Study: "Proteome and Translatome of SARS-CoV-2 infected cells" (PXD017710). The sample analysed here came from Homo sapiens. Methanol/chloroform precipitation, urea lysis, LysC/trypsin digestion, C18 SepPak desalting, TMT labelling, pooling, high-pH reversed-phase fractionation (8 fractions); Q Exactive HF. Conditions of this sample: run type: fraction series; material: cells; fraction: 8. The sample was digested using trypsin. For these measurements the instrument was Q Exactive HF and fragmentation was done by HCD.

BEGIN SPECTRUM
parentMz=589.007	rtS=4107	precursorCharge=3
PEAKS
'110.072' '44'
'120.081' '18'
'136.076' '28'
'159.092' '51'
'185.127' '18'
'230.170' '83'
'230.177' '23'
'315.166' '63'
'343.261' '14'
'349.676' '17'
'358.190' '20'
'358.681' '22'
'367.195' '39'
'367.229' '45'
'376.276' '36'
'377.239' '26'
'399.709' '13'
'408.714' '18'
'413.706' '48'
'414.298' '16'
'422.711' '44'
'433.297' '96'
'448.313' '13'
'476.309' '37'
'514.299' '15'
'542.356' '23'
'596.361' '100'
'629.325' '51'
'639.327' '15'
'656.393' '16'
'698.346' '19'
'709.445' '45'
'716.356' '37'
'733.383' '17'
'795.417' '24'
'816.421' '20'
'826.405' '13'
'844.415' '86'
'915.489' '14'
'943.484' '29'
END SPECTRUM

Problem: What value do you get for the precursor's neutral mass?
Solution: First m/z − 1.00728, then × 3: 1763.999 Da.

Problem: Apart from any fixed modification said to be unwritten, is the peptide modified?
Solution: Yes; a TMT 6/10/11-plex tag on the N-terminus and a TMT 6/10/11-plex tag on K11.

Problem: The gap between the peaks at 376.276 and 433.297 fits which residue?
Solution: Delta = 57.021; match: glycine (G) (residue mass 57.021).

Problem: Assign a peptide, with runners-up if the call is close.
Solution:
1. [TMT6plex]-HFDSQVIIYGK[TMT6plex] (0.99)

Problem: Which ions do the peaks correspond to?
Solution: y3 (596.361), y2 (433.297), b5 (844.415), whole tag (230.170), b3(2+) (315.166), b3 (629.325), b5-H2O(2+) (413.706), b1 (367.229), y4 (709.445), immonium H (110.072), b5(2+) (422.711), b4 (716.356), y1 (376.276), b6 (943.484), immonium Y (136.076), b4(2+) (358.681), a5 (816.421), b4-H2O (698.346), immonium F (120.081), b4-H2O(2+) (349.676), b2 (514.299), a6 (915.489), b5-H2O (826.405)

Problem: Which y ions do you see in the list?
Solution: y1, y2, y3 and y4.

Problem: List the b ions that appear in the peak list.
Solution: b1, b2, b3, b4, b5 and b6.

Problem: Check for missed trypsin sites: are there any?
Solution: The peptide contains none.